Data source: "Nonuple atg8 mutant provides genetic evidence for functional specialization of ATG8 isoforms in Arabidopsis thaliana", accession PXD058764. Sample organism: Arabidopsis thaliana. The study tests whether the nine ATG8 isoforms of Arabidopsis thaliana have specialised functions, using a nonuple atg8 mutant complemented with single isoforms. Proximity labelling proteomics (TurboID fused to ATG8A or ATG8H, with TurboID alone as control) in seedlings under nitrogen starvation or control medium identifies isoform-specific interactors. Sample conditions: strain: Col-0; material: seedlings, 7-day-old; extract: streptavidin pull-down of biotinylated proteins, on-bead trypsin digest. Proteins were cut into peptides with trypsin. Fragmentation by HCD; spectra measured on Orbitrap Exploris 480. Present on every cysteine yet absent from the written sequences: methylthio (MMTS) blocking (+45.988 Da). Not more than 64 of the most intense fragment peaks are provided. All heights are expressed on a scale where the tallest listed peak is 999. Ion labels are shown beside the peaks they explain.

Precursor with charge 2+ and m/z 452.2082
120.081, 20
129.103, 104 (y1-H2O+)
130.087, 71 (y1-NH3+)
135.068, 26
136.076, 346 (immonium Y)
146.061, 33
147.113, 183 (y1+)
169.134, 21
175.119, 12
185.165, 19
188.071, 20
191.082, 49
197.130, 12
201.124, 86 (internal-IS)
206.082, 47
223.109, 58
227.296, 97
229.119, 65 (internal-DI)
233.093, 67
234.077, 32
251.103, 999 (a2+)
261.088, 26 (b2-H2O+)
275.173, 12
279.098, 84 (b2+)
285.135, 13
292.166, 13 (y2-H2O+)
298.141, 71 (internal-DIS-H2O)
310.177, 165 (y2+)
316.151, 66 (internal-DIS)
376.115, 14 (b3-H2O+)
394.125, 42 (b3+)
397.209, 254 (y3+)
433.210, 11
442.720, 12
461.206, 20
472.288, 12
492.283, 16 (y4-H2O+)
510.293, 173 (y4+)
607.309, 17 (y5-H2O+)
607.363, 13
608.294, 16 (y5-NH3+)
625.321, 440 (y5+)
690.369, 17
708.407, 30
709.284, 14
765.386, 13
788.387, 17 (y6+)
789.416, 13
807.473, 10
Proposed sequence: DYDISYK, probability 99%
Theoretical neutral mass: 902.4022 Da | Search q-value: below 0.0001 | Observed mass: 902.402 Da